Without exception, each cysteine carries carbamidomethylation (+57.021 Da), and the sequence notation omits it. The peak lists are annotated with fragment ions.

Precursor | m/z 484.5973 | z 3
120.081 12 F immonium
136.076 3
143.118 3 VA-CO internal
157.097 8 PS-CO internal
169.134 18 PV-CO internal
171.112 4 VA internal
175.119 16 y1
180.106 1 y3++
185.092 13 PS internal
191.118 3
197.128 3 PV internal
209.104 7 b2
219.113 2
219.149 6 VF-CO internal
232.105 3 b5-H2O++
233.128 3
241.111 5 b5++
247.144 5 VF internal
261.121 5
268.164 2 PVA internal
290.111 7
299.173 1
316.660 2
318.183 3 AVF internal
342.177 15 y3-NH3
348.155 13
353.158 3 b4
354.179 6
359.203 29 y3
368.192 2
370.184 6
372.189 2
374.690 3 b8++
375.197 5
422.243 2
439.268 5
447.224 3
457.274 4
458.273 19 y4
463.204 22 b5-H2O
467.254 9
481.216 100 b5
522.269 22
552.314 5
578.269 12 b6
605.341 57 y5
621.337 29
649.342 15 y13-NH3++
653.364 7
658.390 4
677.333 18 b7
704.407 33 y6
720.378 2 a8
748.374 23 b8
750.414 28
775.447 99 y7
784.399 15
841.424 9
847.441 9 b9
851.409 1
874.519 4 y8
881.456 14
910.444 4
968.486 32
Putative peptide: HAGSQPVAVFVPSR
Confidence in the match: secure
Molecular formula: C65H102N20O18
Theoretical neutral mass: 1450.7681 Da
Mass error: +1.4 ppm
Cleavages seen: 10 of 13
Source protein: U5 small nuclear ribonucleoprotein 200 kDa helicase (LOC113505650, A0A7E5WTU0)
Position in protein: 1556-1569
Species: Trichoplusia ni
Neutral mass: 1450.770 Da
Order not shown by the fragments: H1-A2, G3-S4, P12-S13

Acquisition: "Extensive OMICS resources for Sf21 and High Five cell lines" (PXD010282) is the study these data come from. Species in the dataset: Spodoptera frugiperda and Trichoplusia ni. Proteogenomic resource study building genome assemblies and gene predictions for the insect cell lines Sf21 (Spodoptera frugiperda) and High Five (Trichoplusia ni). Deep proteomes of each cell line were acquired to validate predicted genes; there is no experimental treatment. Sample conditions: strain: High Five; material: cells; extract: tryptic peptides, high pH reversed-phase prefractionated; method: MaxQuant Andromeda peak list, HCD FTMS. Enzyme used for proteolysis: trypsin. The peak lists were processed by MaxQuant, which moves fragments of known charge to their 1+ m/z.